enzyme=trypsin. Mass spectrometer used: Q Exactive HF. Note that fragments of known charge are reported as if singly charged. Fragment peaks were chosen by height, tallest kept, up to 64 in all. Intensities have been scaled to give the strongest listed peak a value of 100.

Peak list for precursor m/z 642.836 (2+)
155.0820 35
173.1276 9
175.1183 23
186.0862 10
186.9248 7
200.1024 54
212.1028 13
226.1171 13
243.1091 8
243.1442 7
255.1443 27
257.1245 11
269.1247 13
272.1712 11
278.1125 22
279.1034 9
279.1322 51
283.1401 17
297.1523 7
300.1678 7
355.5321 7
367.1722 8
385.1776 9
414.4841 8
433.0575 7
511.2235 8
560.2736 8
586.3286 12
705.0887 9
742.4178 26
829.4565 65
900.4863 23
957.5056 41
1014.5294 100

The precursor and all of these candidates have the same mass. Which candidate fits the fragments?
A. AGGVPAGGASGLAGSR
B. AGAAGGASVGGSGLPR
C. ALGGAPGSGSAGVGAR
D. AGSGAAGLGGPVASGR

The answer is B, AGAAGGASVGGSGLPR. The matched b and y ions number 2 for A, 10 for B, 1 for C and 2 for D.

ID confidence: confident, 99%
What each peak is: y1 at 175.1183; internal AGG at 186.0862; b3 at 200.1024; y2-NH3 at 255.1443; internal GAAG at 257.1245; y2 at 272.1712; b6-H2O at 367.1722; b6 at 385.1776; y6 at 586.3286; y8 at 742.4178; y9 at 829.4565; y10 at 900.4863; y11 at 957.5056; y12 at 1014.5294